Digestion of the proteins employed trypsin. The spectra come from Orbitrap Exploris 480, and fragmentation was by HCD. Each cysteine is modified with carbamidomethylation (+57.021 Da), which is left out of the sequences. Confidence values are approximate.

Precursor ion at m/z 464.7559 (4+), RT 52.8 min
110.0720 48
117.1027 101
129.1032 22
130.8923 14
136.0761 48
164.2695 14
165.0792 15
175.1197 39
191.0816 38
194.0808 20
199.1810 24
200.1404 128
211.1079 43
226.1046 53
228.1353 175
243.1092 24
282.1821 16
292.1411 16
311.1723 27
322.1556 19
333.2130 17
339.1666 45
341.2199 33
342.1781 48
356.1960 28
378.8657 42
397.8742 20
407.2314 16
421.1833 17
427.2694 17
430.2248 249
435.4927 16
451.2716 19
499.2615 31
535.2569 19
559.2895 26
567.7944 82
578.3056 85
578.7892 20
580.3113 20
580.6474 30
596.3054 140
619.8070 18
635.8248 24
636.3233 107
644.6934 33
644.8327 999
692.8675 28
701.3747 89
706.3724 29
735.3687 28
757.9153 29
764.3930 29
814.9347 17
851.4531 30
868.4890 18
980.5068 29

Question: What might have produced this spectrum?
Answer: VQNLIPGHEYQFRVR
ID confidence: firm

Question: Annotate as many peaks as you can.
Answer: 110.0720 -> imm(H), 136.0761 -> imm(Y), 175.1197 -> y1, 200.1404 -> a2, 211.1079 -> b2-NH3, 228.1353 -> b2, 243.1092 -> internal QN, 292.1411 -> internal PGH, 341.2199 -> internal NLI, 342.1781 -> b3, 356.1960 -> internal QNL, 378.8657 -> y8(3+), 397.8742 -> y9(3+), 421.1833 -> internal PGHE, 430.2248 -> y10(3+), 499.2615 -> y7(2+), 567.7944 -> y8(2+), 596.3054 -> y9(2+), 635.8248 -> y10-H2O(2+), 636.3233 -> y10-NH3(2+), 644.8327 -> y10(2+), 692.8675 -> y11-NH3(2+), 701.3747 -> y11(2+), 757.9153 -> y12(2+), 814.9347 -> y13(2+), 851.4531 -> y6-NH3, 868.4890 -> y6, 980.5068 -> y7-NH3

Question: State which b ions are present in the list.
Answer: b2 and b3.